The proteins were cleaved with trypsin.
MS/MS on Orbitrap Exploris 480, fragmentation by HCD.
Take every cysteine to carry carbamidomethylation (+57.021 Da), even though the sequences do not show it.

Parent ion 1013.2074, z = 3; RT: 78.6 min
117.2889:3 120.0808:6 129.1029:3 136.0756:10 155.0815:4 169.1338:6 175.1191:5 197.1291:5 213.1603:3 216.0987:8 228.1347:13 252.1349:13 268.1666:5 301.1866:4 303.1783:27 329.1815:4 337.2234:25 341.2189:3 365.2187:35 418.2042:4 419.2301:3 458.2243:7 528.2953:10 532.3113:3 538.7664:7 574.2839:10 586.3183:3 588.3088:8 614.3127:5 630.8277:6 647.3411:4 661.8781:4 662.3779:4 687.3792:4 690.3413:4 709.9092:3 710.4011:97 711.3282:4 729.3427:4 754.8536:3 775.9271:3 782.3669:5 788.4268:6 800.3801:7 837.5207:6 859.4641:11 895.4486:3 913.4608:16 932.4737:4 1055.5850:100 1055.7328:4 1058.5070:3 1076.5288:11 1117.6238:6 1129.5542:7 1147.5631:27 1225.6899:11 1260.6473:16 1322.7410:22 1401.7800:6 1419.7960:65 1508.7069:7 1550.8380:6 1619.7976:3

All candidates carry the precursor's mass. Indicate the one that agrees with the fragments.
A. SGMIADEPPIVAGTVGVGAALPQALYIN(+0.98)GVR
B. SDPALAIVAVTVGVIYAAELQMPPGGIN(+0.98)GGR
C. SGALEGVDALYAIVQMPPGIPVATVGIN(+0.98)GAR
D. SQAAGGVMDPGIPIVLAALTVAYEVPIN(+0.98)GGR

Choose C, SGALEGVDALYAIVQMPPGIPVATVGIN(+0.98)GAR.

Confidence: confident, 99%
Annotated peaks: 1055.59 -> y11, 710.40 -> y15++, 1419.80 -> y15, 365.22 -> int. PPGI, 303.18 -> y3, 1147.56 -> b12, 1322.74 -> y14, 1260.65 -> b13, 913.46 -> b10, 252.13 -> int. PPG, 228.13 -> int. VQ, 1076.53 -> b11, 859.46 -> y9, 1225.69 -> y13, 136.08 -> immonium Y, 528.30 -> y11++, 588.31 -> y6, 216.10 -> b3, 800.38 -> b9, 458.22 -> b5, 1129.55 -> b12-H2O, 1550.84 -> y16, 169.13 -> int. PV-CO, 788.43 -> y8, 1401.78 -> y15-H2O, 268.17 -> int. PGI, 614.31 -> b7, 782.37 -> b9-H2O, 175.12 -> y1, 197.13 -> int. PV, 329.18 -> b4, 301.19 -> a4, 687.38 -> y7, 662.38 -> y14++ isotope, 155.08 -> int. PG, 661.88 -> y14++, 418.20 -> y4, 729.34 -> b8, 711.33 -> b8-H2O, 775.93 -> y16++, 895.45 -> b10-H2O, 341.22 -> int. IVQ, 213.16 -> int. IV, 1058.51 -> b11-H2O, 419.23 -> int. ALYA, 586.32 -> a7